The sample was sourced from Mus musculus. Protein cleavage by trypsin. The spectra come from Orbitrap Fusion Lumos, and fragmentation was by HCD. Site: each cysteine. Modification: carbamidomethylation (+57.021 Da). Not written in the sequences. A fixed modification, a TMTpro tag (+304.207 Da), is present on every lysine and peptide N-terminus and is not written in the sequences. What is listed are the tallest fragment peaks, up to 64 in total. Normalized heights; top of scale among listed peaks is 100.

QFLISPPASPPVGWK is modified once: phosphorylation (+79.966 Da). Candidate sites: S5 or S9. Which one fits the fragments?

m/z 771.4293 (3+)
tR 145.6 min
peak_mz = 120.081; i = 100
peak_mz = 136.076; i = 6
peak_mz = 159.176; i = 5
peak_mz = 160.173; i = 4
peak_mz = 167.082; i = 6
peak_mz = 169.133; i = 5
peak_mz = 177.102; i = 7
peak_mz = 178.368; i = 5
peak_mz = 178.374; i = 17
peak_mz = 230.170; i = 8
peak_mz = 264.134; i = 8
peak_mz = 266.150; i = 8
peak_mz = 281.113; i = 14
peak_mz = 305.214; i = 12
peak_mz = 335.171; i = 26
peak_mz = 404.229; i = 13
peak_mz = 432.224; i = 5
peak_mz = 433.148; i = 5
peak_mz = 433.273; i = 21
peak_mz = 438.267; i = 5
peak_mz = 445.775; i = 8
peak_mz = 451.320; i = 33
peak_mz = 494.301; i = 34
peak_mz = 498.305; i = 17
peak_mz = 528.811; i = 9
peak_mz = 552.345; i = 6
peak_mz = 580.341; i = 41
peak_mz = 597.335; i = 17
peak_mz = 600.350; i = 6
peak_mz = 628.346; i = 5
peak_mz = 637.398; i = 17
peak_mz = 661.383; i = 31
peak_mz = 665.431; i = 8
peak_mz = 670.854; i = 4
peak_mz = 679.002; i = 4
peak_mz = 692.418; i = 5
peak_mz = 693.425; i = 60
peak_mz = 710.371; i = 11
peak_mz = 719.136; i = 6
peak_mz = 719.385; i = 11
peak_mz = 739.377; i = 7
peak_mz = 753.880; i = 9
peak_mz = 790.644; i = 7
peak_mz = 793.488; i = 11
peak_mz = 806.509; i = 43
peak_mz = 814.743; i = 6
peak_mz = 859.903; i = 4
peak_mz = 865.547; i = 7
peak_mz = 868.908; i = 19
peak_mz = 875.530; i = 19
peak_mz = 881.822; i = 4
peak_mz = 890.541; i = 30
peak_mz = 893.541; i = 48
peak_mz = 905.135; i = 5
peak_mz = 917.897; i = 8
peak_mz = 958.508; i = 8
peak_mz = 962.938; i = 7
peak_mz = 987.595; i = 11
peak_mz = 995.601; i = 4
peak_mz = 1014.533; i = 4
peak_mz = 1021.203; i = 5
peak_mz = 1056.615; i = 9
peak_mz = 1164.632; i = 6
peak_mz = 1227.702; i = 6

Ion evidence (y10 2+ at 710.371 and b5 at 893.541) fits S9, not S5. The location is S9: QFLISPPAS[Phospho]PPVGWK.

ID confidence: firm
Ions assigned: 451.320 [y1], 637.398 [y2], 793.488 [y4], 890.541 [y5], 445.775 [y5 2+], 987.595 [y6], 494.301 [y6 2+], 710.371 [y10 2+], 753.880 [y11 2+], 433.273 [b1], 580.341 [b2], 693.425 [b3], 806.509 [b4], 893.541 [b5], 1056.615 [y7-H3PO4], 528.811 [y7-H3PO4 2+], 661.383 [y10-H3PO4 2+], 875.530 [b5-H2O], 1227.702 [b9-H3PO4], 552.345 [a2], 665.431 [a3], 865.547 [a5], 266.150 [PPA internal], 433.148 [PPAS[Phospho] internal], 120.081 [F immonium], 305.214 [whole tag]